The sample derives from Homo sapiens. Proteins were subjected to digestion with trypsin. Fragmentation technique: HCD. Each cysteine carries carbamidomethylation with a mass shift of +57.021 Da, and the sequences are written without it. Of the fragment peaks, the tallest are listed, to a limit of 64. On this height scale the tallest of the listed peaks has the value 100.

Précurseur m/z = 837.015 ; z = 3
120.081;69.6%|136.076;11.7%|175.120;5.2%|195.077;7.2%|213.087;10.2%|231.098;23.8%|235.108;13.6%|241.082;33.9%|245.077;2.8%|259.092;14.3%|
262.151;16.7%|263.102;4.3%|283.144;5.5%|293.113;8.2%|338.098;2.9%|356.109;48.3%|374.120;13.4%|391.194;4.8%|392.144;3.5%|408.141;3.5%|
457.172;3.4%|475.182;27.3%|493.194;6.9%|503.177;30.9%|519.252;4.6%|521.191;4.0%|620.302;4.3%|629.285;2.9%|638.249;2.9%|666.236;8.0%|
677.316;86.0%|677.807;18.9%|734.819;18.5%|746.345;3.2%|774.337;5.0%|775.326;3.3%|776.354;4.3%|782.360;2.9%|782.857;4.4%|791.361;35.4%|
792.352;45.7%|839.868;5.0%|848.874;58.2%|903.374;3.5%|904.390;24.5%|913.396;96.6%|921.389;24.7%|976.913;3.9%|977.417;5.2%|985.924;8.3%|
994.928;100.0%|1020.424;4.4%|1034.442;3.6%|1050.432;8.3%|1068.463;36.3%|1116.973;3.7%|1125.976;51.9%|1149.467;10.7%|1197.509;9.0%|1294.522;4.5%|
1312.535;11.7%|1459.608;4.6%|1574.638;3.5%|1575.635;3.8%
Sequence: EEDFYEDLDRFEEN(+0.98)GTQESR
ID confidence: 0.99
Also possible: none in contention
Modified residues: deamidation on N14
Formula: C105H149N27O45
Theoretical neutral mass: 2508.0201 Da
Matched intensity: 89%
Source protein: Guanylate cyclase soluble subunit beta-1 (GUCY1B1, Q02153)
Residues: 188-207
Species: Homo sapiens
Order not fixed by the main ion series: D9-R10
Fragment assignments: 175.120 = y1, 262.151 = y2, 391.194 = y3, 519.252 = y4, 620.302 = y5, 677.316 = y6, 792.352 = y7, 921.389 = y8, 1050.432 = y9, 1197.509 = y10, 734.819 = y12++, 791.361 = y13++, 848.874 = y14++, 913.396 = y15++, 994.928 = y16++, 1068.463 = y17++, 1125.976 = y18++, 259.092 = b2, 374.120 = b3, 521.191 = b4, 1312.535 = b10, 1459.608 = b11, 774.337 = y7-H2O, 775.326 = y7-NH3, 903.374 = y8-H2O, 782.360 = y13-H2O++, 839.868 = y14-H2O++, 904.390 = y15-H2O++, 985.924 = y16-H2O++, 1116.973 = y18-H2O++, 241.082 = b2-H2O, 356.109 = b3-H2O, 503.177 = b4-H2O, 666.236 = b5-H2O, 1294.522 = b10-H2O, 231.098 = a2, 493.194 = a4, 235.108 = internal DF-CO, 245.077 = internal ED, 263.102 = internal DF, 293.113 = internal YE, 392.144 = internal EDF, 408.141 = internal YED, 120.081 = Imm-F, 136.076 = Imm-Y, 782.857 = y13-H2O++ M+1